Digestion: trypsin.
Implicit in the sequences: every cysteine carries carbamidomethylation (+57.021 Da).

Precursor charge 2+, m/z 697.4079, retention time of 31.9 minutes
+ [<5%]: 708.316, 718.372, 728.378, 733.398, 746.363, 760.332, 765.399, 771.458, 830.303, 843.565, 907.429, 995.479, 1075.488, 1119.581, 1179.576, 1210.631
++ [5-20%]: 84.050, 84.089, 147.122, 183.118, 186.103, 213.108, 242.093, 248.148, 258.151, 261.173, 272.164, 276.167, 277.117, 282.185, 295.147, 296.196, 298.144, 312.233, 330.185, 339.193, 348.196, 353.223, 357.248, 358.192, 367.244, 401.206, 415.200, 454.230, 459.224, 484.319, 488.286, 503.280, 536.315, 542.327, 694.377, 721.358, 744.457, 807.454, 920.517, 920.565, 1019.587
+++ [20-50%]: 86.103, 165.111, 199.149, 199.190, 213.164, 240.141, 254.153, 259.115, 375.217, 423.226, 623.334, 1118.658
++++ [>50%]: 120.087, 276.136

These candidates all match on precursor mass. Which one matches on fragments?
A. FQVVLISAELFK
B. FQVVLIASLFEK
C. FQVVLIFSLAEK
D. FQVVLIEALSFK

Answer: B (FQVVLIASLFEK). The matched b and y ions number 4 for A, 7 for B, 4 for C and 3 for D.

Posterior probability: 99%
Peak labels:
| m/z | ion |
|---|---|
| 276.136 | b2 |
| 423.226 | y3 |
| 623.334 | y5 |
| 1118.658 | b10 |
| 536.315 | y4 |
| 694.377 | y6 |
| 807.454 | y7 |